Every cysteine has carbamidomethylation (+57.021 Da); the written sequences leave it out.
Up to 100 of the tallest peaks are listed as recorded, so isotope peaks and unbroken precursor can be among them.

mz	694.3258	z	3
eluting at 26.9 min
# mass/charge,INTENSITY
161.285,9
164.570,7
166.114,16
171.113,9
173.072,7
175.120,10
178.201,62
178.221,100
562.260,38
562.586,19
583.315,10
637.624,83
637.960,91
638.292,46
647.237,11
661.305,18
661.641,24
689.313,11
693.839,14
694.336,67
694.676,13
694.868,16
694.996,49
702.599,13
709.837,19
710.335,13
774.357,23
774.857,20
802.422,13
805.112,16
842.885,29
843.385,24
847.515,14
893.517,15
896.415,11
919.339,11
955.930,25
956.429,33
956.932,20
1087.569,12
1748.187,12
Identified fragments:
y1 +R: 175.120
y2(2+) +R: 166.114
y6: 802.422
y11(2+): 709.837
y12(2+) +E: 774.357
y13(2+) +H: 842.885
y15(2+) +PE: 955.930
y15(3+): 637.624
y16(3+) +A: 661.305
b2 +VA: 171.113
y15(3+) M+1: 637.960
y15(3+) M+2: 638.292
y16(3+) M+1: 661.641
y11(2+) M+1: 710.335
y12(2+) M+1: 774.857
y13(2+) M+1: 843.385
y15(2+) M+1: 956.429
y15(2+) M+2: 956.932
Likeliest peptide: VAPEHEGHYVCEVQDRR (confidence 0.90)
Formula: C87H133N29O29S | Calculated monoisotopic mass: 2079.9545 Da | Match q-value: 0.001 | Species: Macaca mulatta | Residues whose order the peaks leave open: P3-E4, G7-C11, E12-D15

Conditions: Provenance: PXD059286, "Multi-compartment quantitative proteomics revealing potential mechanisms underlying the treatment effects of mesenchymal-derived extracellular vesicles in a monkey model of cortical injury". The analysed material came from Macaca mulatta. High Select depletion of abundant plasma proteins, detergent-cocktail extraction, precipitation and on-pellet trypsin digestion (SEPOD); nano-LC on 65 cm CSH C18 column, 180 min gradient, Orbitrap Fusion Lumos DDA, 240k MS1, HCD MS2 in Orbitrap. Sample conditions: material: depleted plasma; health: cortical injury of primary motor cortex; time: 14 days after injury (before second infusion). Peptides were generated by digestion with trypsin. Data were collected with HCD fragmentation on Orbitrap Fusion Lumos.